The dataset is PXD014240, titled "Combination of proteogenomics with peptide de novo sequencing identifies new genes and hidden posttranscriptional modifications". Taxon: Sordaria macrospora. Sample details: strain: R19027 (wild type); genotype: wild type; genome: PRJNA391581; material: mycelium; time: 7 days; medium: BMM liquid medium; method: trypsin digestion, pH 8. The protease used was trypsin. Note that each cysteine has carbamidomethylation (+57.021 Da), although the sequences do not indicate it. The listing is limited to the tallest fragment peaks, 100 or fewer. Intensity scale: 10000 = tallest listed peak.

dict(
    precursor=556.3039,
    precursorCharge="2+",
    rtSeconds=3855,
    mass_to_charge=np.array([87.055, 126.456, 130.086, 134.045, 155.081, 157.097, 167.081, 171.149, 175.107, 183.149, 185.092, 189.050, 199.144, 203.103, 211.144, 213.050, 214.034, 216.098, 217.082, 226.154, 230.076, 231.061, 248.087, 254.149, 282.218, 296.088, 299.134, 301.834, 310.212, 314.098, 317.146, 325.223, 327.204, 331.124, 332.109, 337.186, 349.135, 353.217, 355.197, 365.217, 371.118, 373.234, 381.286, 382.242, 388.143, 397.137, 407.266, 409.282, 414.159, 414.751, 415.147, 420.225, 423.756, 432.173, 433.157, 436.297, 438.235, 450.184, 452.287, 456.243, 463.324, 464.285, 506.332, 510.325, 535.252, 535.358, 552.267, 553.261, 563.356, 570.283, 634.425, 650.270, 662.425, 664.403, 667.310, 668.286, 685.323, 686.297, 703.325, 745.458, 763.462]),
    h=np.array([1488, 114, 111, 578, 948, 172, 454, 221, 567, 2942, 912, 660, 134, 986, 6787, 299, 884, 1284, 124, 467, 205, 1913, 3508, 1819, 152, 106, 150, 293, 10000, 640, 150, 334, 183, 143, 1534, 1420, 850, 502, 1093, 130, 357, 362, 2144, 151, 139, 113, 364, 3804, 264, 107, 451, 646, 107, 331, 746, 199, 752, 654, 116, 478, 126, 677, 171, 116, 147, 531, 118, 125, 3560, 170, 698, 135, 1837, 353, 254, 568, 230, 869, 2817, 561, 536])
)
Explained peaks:
| m/z | ion |
|---|---|
| 87.055 | immonium N |
| 134.045 | y1 |
| 155.081 | PG internal |
| 157.097 | GV internal |
| 171.149 | VV-CO internal |
| 175.107 | TT-CO internal |
| 183.149 | a2 |
| 185.092 | TT-H2O internal |
| 199.144 | VV internal |
| 203.103 | TT internal |
| 211.144 | b2 |
| 216.098 | TN internal |
| 230.076 | y2-H2O |
| 231.061 | y2-NH3 |
| 248.087 | y2 |
| 254.149 | VPG internal |
| 282.218 | a3 |
| 299.134 | TTN-H2O internal |
| 310.212 | b3 |
| 317.146 | TTN internal |
| 331.124 | y3-H2O |
| 332.109 | y3-NH3 |
| 349.135 | y3 |
| 353.217 | VVPG internal |
| 355.197 | PGVT internal |
| 381.286 | a4 |
| 409.282 | b4 |
| 432.173 | y4-H2O |
| 433.157 | y4-NH3 |
| 450.184 | y4 |
| 456.243 | PGVTT internal |
| 506.332 | b5 |
| 535.358 | a6 |
| 563.356 | b6 |
| 634.425 | a7 |
| 662.425 | b7 |
| 686.297 | y7-NH3 |
| 703.325 | y7 |
| 745.458 | b8-H2O |
Potential peptides: {"PLVVPGVTTND": "99%"}
Formula: C49H82N12O17 | Precursor error: +1.0 ppm | Bond coverage: 9 of 10 | From protein: Proteinase inhibitor I78 (SMACR_03762, A0A8S8ZMD2) | Measured neutral mass: 1110.593 Da | Cleavage: one end was not made by the enzyme